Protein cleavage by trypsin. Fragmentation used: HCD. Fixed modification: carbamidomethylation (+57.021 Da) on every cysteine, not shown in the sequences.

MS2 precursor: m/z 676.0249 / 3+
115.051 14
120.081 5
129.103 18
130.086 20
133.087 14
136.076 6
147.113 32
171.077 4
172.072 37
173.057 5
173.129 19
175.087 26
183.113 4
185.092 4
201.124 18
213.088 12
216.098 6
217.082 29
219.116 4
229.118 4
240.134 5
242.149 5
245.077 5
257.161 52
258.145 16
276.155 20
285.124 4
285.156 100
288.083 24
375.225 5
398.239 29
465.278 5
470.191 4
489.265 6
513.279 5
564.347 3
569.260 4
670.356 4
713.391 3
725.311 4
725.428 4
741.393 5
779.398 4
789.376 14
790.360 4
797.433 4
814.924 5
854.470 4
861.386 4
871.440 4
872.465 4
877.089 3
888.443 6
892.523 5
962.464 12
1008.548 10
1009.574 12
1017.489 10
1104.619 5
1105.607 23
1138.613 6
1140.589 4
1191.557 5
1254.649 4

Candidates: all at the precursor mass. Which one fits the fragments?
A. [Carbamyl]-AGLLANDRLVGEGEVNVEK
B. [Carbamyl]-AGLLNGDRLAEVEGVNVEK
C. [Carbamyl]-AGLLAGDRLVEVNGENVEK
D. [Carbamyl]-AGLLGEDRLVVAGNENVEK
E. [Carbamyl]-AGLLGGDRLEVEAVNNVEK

Result: C, [Carbamyl]-AGLLAGDRLVEVNGENVEK. Matches among the b and y ions: 11 for A, 10 for B, 16 for C, 11 for D and 11 for E.

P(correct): 99%
Marked peaks: [(115.051, "b1"), (129.103, "y1-18"), (130.086, "y1-17"), (147.113, "y1"), (172.072, "b2"), (173.057, "int(GD)"), (201.124, "int(VE-28)"), (229.118, "int(VE)"), (242.149, "int(LAG)"), (257.161, "a3"), (258.145, "y2-18"), (276.155, "y2"), (285.156, "b3"), (375.225, "y3"), (398.239, "b4"), (489.265, "y4"), (670.356, "prec-17^3"), (779.398, "y14^2"), (789.376, "y7"), (797.433, "b8"), (814.924, "y15^2"), (888.443, "y8"), (1009.574, "b10"), (1017.489, "y9"), (1138.613, "b11")]